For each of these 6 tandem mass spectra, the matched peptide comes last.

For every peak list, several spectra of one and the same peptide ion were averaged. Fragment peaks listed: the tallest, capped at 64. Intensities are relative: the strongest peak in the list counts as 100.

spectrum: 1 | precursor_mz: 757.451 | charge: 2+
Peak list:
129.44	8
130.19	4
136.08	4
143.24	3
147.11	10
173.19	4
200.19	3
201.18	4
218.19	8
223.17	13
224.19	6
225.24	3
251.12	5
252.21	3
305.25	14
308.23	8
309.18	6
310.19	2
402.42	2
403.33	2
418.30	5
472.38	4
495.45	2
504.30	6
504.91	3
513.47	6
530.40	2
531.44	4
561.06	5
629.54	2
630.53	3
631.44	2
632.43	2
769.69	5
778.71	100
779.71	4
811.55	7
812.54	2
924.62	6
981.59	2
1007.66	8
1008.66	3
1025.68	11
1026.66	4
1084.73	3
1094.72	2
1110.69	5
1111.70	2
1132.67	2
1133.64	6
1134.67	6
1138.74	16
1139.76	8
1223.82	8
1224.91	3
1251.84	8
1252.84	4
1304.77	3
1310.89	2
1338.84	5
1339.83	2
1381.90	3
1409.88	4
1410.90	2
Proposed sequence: ATTRPLELTLISAK (90%)
Chemical formula: C67H120N18O21
Cleavages seen: 8 of 13
Stretches of unproven order: A1-T2, T3-R4, P5-L8
Peak labels:
* 305.25 = y3
* 147.11 = y1
* 218.19 = y2
* 1223.82 = y11-NH3
* 513.47 = y5-H2O
* 418.30 = y4
* 130.19 = y1-NH3
* 531.44 = y5
* 173.19 = b2
* 201.18 = y2-NH3
* 1084.73 = y10
* 1224.91 = y11-NH3 iso1
* 200.19 = y2-H2O
* 402.42 = a4
* 632.43 = y6

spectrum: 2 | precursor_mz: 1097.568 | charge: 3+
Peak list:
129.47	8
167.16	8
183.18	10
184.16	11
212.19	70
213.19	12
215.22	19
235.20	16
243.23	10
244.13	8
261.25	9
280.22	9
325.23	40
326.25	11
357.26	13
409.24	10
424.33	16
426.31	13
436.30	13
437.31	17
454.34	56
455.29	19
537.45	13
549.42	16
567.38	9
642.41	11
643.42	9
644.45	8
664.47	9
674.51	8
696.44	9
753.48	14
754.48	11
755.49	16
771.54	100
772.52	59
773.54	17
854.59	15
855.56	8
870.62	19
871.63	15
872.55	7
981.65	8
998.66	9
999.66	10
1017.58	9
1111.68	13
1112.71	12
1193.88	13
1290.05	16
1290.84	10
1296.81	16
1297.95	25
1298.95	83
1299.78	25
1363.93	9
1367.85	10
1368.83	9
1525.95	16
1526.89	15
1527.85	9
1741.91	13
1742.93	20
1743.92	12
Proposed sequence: ELPNLEPISTNELVSEGTAGQLQVPHLYNK (99%)
Chemical formula: C145H232N38O49
Cleavages seen: 16 of 29
Stretches of unproven order: E1-L2, P3-N4, P7-V14, S15-E16, G17-T18, G20-Q21, N29-K30
Peak labels:
* 771.54 = y6
* 772.52 = y6 iso1
* 454.34 = b4
* 215.22 = a2
* 870.62 = y7
* 455.29 = b4 iso1
* 437.31 = b4-NH3
* 1525.95 = y14
* 549.42 = b5-H2O
* 1296.81 = y11
* 424.33 = y3
* 1526.89 = y14 iso1
* 753.48 = y6-H2O
* 436.30 = b4-H2O
* 537.45 = y4
* 1741.91 = y16
* 426.31 = a4
* 1111.68 = y9
* 1367.85 = y12
* 243.23 = b2
* 696.44 = b6
* 1368.83 = y12 iso1
* 567.38 = b5
* 998.66 = y8
* 261.25 = y2
* 674.51 = y5
* 981.65 = y8-NH3

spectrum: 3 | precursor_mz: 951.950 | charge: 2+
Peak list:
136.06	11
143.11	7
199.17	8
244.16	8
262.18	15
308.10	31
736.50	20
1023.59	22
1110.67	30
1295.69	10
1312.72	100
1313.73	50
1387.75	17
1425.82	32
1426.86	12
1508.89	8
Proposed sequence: AVC[Carbamidomethyl]M[Oxidation]ISN[Deamidated]STSVVEVFSR (90%)
Chemical formula: C79H131N21O29S2
Cleavages seen: 6 of 16
Stretches of unproven order: A1-M4, S6-N7, T9-V11, V12-F15, S16-R17
Peak labels:
* 1312.72 = y12
* 1313.73 = y12 iso1
* 1425.82 = y13
* 1110.67 = y10
* 1023.59 = y9
* 736.50 = y6
* 262.18 = y2
* 1426.86 = y13 iso1
* 1295.69 = y12-NH3
* 244.16 = y2-H2O
* 143.11 = a2

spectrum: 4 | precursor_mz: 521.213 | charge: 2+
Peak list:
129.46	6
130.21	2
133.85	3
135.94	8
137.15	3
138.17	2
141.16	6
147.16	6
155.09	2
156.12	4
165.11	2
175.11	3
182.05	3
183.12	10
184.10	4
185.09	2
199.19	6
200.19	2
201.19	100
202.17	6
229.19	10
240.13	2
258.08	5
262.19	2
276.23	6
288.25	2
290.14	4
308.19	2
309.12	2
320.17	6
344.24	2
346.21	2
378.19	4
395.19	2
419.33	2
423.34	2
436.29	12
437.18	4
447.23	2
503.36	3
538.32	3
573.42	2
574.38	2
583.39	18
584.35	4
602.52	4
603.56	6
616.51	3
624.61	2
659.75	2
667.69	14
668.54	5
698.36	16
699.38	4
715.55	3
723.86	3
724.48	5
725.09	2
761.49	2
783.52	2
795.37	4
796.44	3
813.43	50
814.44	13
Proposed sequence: DLDDFC[Carbamidomethyl]EK (99%)
Chemical formula: C43H64N10O18S
Cleavages seen: 6 of 7
Stretches of unproven order: D1-L2
Peak labels:
* 201.19 = a2
* 813.43 = y6
* 583.39 = y4
* 698.36 = y5
* 814.44 = y6 iso1
* 436.29 = y3
* 229.19 = b2
* 147.16 = y1
* 276.23 = y2
* 795.37 = y6-H2O
* 699.38 = y5 iso1
* 437.18 = y3 iso1
* 584.35 = y4 iso1
* 344.24 = b3

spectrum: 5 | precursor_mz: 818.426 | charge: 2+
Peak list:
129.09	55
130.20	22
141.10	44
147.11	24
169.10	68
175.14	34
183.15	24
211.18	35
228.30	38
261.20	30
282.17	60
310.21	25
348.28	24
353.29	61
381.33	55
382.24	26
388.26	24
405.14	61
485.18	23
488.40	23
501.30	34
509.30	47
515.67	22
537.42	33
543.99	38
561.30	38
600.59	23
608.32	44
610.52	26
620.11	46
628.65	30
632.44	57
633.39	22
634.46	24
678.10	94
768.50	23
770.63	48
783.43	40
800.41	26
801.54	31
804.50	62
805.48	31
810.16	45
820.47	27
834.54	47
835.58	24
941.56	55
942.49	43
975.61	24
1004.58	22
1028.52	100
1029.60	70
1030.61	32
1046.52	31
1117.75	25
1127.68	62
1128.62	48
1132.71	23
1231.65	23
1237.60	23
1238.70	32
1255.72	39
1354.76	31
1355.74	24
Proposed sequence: APIVQVSHGDAGVGSNK (99%)
Chemical formula: C69H114N22O24
Cleavages seen: 14 of 16
Stretches of unproven order: A1-P2, G9-D10
Peak labels:
* 1028.52 = y11
* 678.10 = y14²⁺
* 1029.60 = y11 iso1
* 169.10 = b2
* 804.50 = y9
* 1127.68 = y12
* 405.14 = y4
* 282.17 = b3
* 632.44 = y7
* 129.09 = y1-H2O
* 941.56 = y10
* 381.33 = b4
* 1128.62 = y12 iso1
* 509.30 = b5
* 141.10 = a2
* 608.32 = b6
* 1255.72 = y13
* 561.30 = y6
* 805.48 = y9 iso1
* 1354.76 = y14
* 261.20 = y2
* 628.65 = y13²⁺
* 147.11 = y1
* 388.26 = y4-NH3
* 348.28 = y3
* 1355.74 = y14 iso1
* 1231.65 = b13
* 1132.71 = b12
* 1237.60 = y13-H2O
* 633.39 = y7 iso1
* 1004.58 = b10

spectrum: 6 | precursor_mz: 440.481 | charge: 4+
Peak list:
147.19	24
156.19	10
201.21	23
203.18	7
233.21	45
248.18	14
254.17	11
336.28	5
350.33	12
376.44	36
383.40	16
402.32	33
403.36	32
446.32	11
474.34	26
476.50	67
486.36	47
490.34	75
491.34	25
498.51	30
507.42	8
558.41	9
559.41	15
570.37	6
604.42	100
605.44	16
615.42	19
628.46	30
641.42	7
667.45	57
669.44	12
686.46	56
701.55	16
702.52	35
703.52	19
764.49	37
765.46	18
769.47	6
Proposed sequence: AHQHLVHATPYESLR (90%)
Chemical formula: C78H119N25O22
Cleavages seen: 5 of 14
Stretches of unproven order: A1-H4, L5-V6, H7-T9, E12-R15
Peak labels:
* 667.45 = y5
* 686.46 = b6
* 764.49 = y6
* 628.46 = b11²⁺
* 498.51 = b9²⁺
* 474.34 = b4
* 765.46 = y6 iso1
* 559.41 = a5
* 669.44 = b6-NH3
* 446.32 = a4
* 570.37 = b5-NH3

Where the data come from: Taxonomy: Zea mays. Frag. method: HCD. Expect fragment mass errors of up to 0.5 m/z.